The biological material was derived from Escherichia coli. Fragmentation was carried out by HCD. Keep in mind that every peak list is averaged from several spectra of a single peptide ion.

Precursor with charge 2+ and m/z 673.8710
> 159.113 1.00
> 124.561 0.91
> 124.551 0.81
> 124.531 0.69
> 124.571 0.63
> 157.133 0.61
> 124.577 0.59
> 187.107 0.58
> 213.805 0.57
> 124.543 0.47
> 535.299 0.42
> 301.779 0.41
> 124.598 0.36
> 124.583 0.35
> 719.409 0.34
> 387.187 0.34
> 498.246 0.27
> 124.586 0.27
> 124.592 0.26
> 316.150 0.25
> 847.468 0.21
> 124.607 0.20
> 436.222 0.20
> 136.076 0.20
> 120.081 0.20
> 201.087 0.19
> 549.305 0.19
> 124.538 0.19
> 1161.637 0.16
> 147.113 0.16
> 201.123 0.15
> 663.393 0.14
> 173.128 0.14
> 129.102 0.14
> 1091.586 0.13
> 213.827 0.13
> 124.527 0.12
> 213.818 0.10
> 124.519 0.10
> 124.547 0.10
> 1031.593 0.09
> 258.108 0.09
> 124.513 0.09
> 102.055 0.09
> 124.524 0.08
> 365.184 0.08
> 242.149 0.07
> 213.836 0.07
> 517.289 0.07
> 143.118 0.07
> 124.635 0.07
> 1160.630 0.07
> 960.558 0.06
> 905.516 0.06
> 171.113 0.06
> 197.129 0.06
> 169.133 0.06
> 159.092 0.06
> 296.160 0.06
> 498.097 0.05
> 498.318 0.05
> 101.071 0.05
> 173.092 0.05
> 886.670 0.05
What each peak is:
147.113	y1
365.184	y3
436.222	y4
549.305	y5
719.409	y7
847.468	y8
960.558	y9
1031.593	y10
1160.630	y11
187.107	b2
316.150	b3
387.187	b4
129.102	y1-H2O
159.113	a2
101.071	Imm-Q
102.055	Imm-E
Ranking:
  SVEAIQGIIASMK, 0.99
Formula: C58H103N15O19S | Monoisotopic mass: 1345.7275 Da | Share of listed intensity explained: 26% | Protein: Pole-localizer protein TmaR (tmaR, P0A8M6) | Protein positions: 57-69 | Taxon: Escherichia coli | Residues whose order the peaks leave open: S1-V2, G7-I8, S11-M12